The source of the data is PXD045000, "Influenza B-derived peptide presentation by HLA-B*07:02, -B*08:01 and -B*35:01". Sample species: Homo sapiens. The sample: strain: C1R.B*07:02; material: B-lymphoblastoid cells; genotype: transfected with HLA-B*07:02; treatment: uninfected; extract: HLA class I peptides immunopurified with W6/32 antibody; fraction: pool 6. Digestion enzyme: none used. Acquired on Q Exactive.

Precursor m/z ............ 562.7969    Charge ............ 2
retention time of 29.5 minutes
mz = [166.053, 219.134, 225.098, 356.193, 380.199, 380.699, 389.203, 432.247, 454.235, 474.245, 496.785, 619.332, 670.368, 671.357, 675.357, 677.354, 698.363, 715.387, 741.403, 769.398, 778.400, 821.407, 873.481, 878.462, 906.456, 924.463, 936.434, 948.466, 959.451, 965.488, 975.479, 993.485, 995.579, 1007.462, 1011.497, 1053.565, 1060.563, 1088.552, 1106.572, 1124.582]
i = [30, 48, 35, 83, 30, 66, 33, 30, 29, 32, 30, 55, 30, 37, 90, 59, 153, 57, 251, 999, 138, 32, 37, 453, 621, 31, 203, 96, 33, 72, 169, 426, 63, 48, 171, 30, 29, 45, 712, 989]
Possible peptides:
1. APREPFAHSL 0.99
Molecular formula: C51H77N15O14
Calculated monoisotopic mass: 1123.5774 Da
Explained intensity: 66%
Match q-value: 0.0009
Order not fixed by the main ion series: A1-E4, P5-F6
Annotated peaks:
769.398 → b7
1124.582 → precursor
906.456 → b8
878.462 → a8
993.485 → b9
741.403 → a7
975.479 → b9-H2O
698.363 → b6
356.193 → y3
965.488 → a9
219.134 → y2
671.357 → y6
670.368 → a6
454.235 → b4